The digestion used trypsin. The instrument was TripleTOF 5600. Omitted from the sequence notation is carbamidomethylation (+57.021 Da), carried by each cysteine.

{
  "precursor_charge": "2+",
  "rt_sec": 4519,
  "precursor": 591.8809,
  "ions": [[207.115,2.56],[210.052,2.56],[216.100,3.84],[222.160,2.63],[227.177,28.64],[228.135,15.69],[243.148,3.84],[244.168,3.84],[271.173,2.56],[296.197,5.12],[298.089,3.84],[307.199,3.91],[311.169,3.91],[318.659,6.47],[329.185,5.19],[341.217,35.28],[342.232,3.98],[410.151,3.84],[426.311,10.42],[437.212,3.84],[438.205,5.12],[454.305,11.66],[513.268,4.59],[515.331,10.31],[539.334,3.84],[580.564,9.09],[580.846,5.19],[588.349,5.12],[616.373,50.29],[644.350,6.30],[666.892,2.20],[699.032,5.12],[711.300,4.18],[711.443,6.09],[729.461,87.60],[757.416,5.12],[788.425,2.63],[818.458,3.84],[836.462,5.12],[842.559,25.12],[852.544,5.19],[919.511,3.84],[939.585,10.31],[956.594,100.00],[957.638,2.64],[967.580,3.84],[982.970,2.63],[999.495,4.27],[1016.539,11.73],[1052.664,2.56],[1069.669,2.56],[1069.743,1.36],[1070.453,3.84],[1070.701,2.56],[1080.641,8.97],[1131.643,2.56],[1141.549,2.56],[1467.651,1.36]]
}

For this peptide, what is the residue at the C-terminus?
Arginine, written R.

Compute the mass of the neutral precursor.
1181.747 Da = 2 × (m/z − 1.00728).

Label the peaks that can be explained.
515.33 y4
616.37 y5 +T
729.46 y6 +L
842.56 y7 +I
956.59 y8 +N
1069.67 y9 +L
227.18 b2 +LL
341.22 b3 +N
454.31 b4 +I
271.17 y2-NH3
711.44 y6-H2O
1052.66 y9-NH3
426.31 a4
216.10 internal TN
228.14 internal LN
329.19 internal LTN

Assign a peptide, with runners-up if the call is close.
#1 LLNILTNLLR, high